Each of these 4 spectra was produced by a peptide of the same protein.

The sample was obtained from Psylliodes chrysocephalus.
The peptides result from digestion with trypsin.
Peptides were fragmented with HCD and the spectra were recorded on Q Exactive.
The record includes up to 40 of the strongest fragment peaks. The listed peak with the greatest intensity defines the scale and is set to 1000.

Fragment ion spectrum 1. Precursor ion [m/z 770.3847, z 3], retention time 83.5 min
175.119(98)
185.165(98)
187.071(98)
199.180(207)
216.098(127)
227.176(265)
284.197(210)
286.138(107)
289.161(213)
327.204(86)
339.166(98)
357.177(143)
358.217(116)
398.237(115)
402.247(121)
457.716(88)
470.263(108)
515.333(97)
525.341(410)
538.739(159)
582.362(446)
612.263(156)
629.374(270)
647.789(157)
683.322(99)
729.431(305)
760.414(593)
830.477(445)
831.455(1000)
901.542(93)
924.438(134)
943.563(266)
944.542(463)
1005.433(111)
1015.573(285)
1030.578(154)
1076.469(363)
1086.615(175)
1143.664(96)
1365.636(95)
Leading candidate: IIMMQGGGC[+57.0215]GAFAAIAMNLLNR
Certainty: 99%
Marked peaks: 175.119 (y(1)), 289.161 (y(2)), 402.247 (y(3)), 515.333 (y(4)), 629.374 (y(5)), 760.414 (y(6)), 831.455 (y(7)), 944.542 (y(8)), 1015.573 (y(9)), 1086.615 (y(10)), 227.176 (b(2)), 358.217 (b(3)), 1005.433 (b(10)), 1076.469 (b(11)), 199.180 (a(2)), 327.204 (int. AAIA)

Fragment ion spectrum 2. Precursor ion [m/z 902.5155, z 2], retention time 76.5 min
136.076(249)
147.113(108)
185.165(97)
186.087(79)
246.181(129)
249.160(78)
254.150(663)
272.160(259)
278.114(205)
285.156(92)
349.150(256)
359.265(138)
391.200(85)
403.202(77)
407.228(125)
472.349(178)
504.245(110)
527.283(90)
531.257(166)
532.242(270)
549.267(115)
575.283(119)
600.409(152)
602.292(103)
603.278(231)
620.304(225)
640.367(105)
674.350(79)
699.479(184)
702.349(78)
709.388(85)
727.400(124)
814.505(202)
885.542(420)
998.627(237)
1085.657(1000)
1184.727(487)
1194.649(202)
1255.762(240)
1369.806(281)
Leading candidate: ASLYNAVSLADVQLLVK
Certainty: 99%
Marked peaks: 147.113 (y(1)), 246.181 (y(2)), 359.265 (y(3)), 472.349 (y(4)), 600.409 (y(5)), 699.479 (y(6)), 814.505 (y(7)), 885.542 (y(8)), 998.627 (y(9)), 1085.657 (y(10)), 1184.727 (y(11)), 1255.762 (y(12)), 1369.806 (y(13)), 272.160 (b(3)), 549.267 (b(5)), 620.304 (b(6)), 254.150 (b(3)-H2O), 531.257 (b(5)-H2O), 532.242 (b(5)-NH3), 602.292 (b(6)-H2O), 603.278 (b(6)-NH3), 702.349 (b(7)-NH3), 186.087 (int. NA), 278.114 (int. YN), 285.156 (int. NAV), 349.150 (int. YNA), 391.200 (int. LYN), 136.076 (Y immonium)

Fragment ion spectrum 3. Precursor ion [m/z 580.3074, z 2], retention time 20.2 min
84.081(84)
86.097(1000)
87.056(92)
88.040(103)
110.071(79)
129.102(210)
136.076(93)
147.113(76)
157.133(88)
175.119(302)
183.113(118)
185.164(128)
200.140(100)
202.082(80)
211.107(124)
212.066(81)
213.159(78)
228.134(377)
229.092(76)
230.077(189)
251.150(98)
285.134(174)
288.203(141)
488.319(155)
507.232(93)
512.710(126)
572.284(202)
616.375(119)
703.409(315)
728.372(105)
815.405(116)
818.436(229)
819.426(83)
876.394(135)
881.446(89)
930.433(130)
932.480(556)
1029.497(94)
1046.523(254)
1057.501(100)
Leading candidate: INNDSQSIIR
Certainty: 99%
Marked peaks: 175.119 (y(1)), 288.203 (y(2)), 488.319 (y(4)), 616.375 (y(5)), 703.409 (y(6)), 818.436 (y(7)), 932.480 (y(8)), 1046.523 (y(9)), 228.134 (b(2)), 1029.497 (y(9)-NH3), 211.107 (b(2)-NH3), 200.140 (a(2)), 202.082 (int. ND-CO), 229.092 (int. NN), 230.077 (int. ND), 86.097 (L/I immonium), 87.056 (N immonium), 88.040 (D immonium)

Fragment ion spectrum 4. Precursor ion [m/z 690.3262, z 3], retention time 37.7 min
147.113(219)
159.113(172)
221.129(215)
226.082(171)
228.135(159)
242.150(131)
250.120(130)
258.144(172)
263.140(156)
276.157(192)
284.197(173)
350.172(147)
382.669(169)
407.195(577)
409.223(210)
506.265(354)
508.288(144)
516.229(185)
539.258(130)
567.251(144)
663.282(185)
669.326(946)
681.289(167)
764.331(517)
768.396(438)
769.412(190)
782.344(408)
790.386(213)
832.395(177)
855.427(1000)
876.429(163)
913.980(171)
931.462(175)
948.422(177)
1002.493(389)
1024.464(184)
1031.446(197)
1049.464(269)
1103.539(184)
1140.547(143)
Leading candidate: ENSVHNTPSTFSVYVMEK
Certainty: 99%
Marked peaks: 147.113 (y(1)), 276.157 (y(2)), 407.195 (y(3)), 506.265 (y(4)), 669.326 (y(5)), 768.396 (y(6)), 855.427 (y(7)), 1002.493 (y(8)), 1103.539 (y(9)), 567.251 (b(5)), 681.289 (b(6)), 782.344 (b(7)), 258.144 (y(2)-H2O), 226.082 (b(2)-H2O), 663.282 (b(6)-H2O), 764.331 (b(7)-H2O), 382.669 (b(7)-H2O(2+)), 948.422 (b(9)-H2O), 1049.464 (b(10)-H2O), 539.258 (a(5)), 263.140 (int. VY), 350.172 (int. SVY)

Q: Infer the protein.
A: phosphoserine transaminase (PSYICH_LOCUS8318, A0A9P0G9T0).

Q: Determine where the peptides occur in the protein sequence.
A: INNDSQSIIR (52-61), IIMMQGGGCGAFAAIAMNLLNR (72-93), ENSVHNTPSTFSVYVMEK (234-251), ASLYNAVSLADVQLLVK (341-357).

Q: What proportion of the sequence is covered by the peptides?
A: 18% (67 of 369 residues).